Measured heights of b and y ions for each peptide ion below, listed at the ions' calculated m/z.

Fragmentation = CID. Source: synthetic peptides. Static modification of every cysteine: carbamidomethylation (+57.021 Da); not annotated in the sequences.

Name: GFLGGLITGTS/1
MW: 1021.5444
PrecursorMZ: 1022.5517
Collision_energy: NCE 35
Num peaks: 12
432.2242 4 b5
478.2508 7 y5
545.3082 28 b6
591.3348 1 y6
648.3563 3 y7
658.3923 62 b7
705.3777 9 y8
759.4399 49 b8
816.4614 36 b9
818.4618 17 y9
917.5091 100 b10
965.5302 3 y10

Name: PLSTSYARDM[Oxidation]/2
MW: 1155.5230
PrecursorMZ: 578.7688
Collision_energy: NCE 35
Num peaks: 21
211.1441 15 b2
281.0802 3 y2
298.1761 9 b3
379.6605 1 y6^2+
399.2238 5 b4
437.1813 10 y3
438.7323 2 b8^2+
473.7004 4 y8^2+
486.2558 7 b5
496.2458 11 b9^2+
508.2184 24 y4
530.2424 3 y9^2+
649.3192 4 b6
671.2817 25 y5
720.3563 2 b7
758.3138 32 y6
859.3615 23 y7
876.4574 5 b8
946.3935 100 y8
991.4843 3 b9
1059.4775 9 y9

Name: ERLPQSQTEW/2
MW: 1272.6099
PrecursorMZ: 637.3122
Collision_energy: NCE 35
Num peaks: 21
205.0972 15 y1
286.1510 2 b2
312.6768 2 b5^2+
334.1397 8 y2
356.1928 1 b6^2+
399.2350 2 b3
420.2221 1 b7^2+
435.1874 10 y3
470.7460 7 b8^2+
496.2878 2 b4
535.2673 100 b9^2+
563.2460 9 y4
572.7909 12 y9^2+
624.3464 10 b5
650.2780 2 y5
711.3784 6 b6
778.3366 2 y6
839.4370 22 b7
940.4847 22 b8
1069.5272 30 b9
1144.5746 1 y9